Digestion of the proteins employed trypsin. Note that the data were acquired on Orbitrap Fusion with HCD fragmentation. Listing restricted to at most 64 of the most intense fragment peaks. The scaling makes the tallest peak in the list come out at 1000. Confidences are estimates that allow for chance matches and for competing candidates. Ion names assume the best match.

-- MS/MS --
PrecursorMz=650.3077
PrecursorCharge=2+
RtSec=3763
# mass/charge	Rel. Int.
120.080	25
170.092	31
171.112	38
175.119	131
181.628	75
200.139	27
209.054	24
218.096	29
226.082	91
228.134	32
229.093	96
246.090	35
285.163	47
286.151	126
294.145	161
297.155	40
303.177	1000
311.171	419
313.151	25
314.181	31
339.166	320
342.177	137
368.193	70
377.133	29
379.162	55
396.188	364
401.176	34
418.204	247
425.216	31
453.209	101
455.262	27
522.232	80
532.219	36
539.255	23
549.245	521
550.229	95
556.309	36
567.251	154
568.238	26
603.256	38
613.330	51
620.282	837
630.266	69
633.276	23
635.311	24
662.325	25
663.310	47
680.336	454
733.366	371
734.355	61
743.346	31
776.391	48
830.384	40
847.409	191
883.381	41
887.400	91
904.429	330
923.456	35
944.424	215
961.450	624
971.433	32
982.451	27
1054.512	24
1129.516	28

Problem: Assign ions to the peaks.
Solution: 175.119 = y1 +R, 303.177 = y2 +Q, 418.204 = y3 +D, 549.245 = y4 +M, 620.282 = y5 +A, 733.366 = y6 +L, 847.409 = y7 +N, 904.429 = y8 +G, 961.450 = y9 +G, 226.082 = b2 +[Gln->pyro-Glu]-QN, 339.166 = b3 +I, 396.188 = b4 +G, 453.209 = b5 +G, 567.251 = b6 +N, 680.336 = b7 +L, 286.151 = y2-17, 401.176 = y3-17, 532.219 = y4-17, 603.256 = y5-17, 830.384 = y7-17, 887.400 = y8-17, 944.424 = y9-17, 209.054 = b2-17, 379.162 = b4-17, 550.229 = b6-17, 662.325 = b7-18, 663.310 = b7-17, 311.171 = a3, 368.193 = a4, 425.216 = a5, 539.255 = a6, 171.112 = internal-IG, 200.139 = internal-NI-28, 228.134 = internal-NI, 229.093 = internal-GGN, 342.177 = internal-NIGG

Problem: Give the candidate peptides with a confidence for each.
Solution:
1. [Gln->pyro-Glu]-QNIGGNLAMDQR, very high

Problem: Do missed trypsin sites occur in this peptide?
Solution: No, none.

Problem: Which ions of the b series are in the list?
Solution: b2, b3, b4, b5, b6 and b7.